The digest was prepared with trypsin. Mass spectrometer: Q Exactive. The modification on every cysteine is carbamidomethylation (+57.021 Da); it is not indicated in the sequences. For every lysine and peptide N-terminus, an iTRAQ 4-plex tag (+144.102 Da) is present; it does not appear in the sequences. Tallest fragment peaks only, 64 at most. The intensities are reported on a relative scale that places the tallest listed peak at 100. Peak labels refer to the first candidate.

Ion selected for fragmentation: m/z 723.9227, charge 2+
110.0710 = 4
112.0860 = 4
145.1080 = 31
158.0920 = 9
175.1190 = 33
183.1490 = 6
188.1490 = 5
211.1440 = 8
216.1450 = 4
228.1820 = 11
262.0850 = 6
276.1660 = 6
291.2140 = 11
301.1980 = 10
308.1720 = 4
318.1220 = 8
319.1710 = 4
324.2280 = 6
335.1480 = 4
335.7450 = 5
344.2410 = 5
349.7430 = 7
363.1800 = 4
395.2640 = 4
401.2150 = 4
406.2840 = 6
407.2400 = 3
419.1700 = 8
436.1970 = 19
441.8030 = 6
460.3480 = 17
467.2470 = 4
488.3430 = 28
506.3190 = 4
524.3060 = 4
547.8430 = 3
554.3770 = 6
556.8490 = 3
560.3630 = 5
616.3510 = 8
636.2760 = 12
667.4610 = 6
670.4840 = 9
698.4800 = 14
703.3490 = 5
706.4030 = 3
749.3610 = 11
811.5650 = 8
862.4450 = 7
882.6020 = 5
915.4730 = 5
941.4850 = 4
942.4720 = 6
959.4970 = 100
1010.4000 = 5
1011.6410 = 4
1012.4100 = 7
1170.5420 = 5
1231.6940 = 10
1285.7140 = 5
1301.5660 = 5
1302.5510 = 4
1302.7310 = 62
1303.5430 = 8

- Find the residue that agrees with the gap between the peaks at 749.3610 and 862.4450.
  The match is leucine or isoleucine (L/I): gap 113.0840, residue mass 113.0841.

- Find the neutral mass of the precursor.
  Subtract 1.00728 from the m/z and multiply the result by 2: 1445.831 Da.

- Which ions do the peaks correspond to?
  175.1190: y1 | 335.1480: y2 | 436.1970: y3 | 636.2760: y5 | 749.3610: y6 | 862.4450: y7 | 959.4970: y8 | 1231.6940: y9 | 616.3510: y9 2+ | 216.1450: b1 | 488.3430: b2 | 698.4800: b4 | 811.5650: b5 | 406.2840: b5 2+ | 882.6020: b6 | 441.8030: b6 2+ | 1011.6410: b7 | 556.8490: b8 2+ | 158.0920: y1-NH3 | 318.1220: y2-NH3 | 419.1700: y3-NH3 | 941.4850: y8-H2O | 942.4720: y8-NH3 | 547.8430: b8-H2O 2+ | 188.1490: a1 | 460.3480: a2 | 670.4840: a4 | 183.1490: int(PI-CO) | 211.1440: int(PI) | 262.0850: int(TC) | 324.2280: int(PII) | 395.2640: int(PIIA) | 524.3060: int(PIIAE) | 112.0860: Imm-R-NH3 | 145.1080: cleaved tag

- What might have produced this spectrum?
  * AKPIIAETCR (99%)

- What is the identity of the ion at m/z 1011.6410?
  The ion b7 gives the peak at m/z 1011.6410; it corresponds to the first 7 residues (AKPIIAE), charge 1+.

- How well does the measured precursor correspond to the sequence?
  Using the theoretical m/z of 723.9207, one obtains an error of +2.8 ppm.

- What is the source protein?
  Protein FAM24A (Fam24a, Q8CF27), residues 61 to 70.

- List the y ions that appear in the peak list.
  y1, y2, y3, y5, y6, y7, y8 and y9.